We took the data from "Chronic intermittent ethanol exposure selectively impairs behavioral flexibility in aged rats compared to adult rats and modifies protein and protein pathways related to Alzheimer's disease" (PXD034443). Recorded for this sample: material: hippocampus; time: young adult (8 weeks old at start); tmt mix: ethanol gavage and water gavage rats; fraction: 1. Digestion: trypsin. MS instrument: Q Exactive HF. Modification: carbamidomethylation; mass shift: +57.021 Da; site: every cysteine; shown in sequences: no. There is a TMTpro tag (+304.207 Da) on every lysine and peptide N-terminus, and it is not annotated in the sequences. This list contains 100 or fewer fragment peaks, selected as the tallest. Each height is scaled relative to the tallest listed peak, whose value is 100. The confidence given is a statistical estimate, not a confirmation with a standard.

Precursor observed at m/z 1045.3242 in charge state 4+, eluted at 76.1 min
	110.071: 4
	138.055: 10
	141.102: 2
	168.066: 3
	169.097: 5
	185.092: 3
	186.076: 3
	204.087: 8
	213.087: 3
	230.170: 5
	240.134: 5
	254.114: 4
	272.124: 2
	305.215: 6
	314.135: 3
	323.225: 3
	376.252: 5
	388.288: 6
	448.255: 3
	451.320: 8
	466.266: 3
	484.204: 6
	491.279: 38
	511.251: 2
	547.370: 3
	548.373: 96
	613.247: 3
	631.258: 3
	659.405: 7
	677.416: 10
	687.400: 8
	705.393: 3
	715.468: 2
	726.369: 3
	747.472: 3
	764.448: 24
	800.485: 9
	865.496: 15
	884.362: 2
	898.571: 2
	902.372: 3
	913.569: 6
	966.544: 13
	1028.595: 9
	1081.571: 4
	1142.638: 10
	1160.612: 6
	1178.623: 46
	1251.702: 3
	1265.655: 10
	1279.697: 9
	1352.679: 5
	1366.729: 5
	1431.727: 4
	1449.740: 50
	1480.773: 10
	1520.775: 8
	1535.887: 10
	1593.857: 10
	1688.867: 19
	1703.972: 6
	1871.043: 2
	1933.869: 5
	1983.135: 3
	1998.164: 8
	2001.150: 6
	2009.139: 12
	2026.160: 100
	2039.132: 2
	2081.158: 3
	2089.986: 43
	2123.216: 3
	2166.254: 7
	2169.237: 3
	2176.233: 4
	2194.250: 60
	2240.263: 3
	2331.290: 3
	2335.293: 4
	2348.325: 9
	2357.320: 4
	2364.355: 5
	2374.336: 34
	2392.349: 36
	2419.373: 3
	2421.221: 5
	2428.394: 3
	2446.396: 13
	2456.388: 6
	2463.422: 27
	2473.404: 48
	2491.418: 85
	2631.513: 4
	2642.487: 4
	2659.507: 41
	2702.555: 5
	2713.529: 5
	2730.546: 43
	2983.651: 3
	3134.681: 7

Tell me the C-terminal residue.
Lysine (K).

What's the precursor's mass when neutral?
4177.268 Da, calculated as (m/z − 1.00728) × 4.

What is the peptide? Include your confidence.
ADPVLLNNHSNLKPAPTVPAAPSSPDTTSEPK (99%)

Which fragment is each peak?
110.071 immonium H, 240.134 PAA internal, 254.114 PSS-H2O internal, 272.124 PSS internal, 305.215 tag ion, 314.135 PDT internal, 376.252 b1, 451.320 y1, 466.266 PAPTV internal, 484.204 PSSPD internal, 491.279 b2, 511.251 PAAPSS internal, 548.373 y2, 631.258 PDTTSE internal, 659.405 y3-H2O, 677.416 y3, 687.400 b4, 747.472 SNLK internal, 764.448 y4, 800.485 b5, 865.496 y5, 913.569 b6, 966.544 y6, 1081.571 y7, 1160.612 y8-H2O, 1178.623 y8, 1265.655 y9, 1352.679 y10, 1431.727 y11-H2O, 1449.740 y11, 1520.775 y12, 1688.867 y14, 2176.233 b15-NH3, 2374.336 b17-NH3, 2473.404 b18-NH3, 2983.651 b24-NH3, 3134.681 y25-NH3

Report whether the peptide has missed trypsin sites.
It has none.

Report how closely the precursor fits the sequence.
From the calculated m/z, 1045.3283, an error of -3.9 ppm follows.